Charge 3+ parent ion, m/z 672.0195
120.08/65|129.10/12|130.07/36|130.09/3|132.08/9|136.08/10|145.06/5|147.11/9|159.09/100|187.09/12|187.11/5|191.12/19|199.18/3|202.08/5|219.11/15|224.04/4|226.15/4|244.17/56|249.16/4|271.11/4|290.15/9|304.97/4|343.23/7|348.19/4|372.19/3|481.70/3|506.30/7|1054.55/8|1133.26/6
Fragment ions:
mz,ion
147.11,y1+ +K
244.17,y2+ +P
343.23,y3+ +V
506.30,y4+ +Y
1054.55,y10+
219.11,b2+ +FA
290.15,b3+ +A
129.10,y1-H2O+
130.09,y1-NH3+
226.15,y2-H2O+
191.12,a2+
145.06,internal SG
202.08,internal NS
348.19,internal SFI
372.19,internal NSAV
120.08,immonium F
136.08,immonium Y
159.09,immonium W
Candidate peptides: {"FAALNSAVWSGGSFIYVPK": 0.90}
Mods: none | Molecular formula: C97H140N22O25 | Monoisotopic mass: 2013.0360 Da | Mass error: +0.3 ppm | Cleavages seen: 7 of 18 | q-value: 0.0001 | Source protein: Iron-sulfur cluster assembly protein SufB (sufB, O32162) | Measured neutral mass: 2013.037 Da | Order not fixed by the main ion series: F1-A2, L4-W9, S10-I15

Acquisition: Source organism: Bacillus subtilis subsp. subtilis str. 168. Digest: trypsin. The peptides were measured on Q Exactive.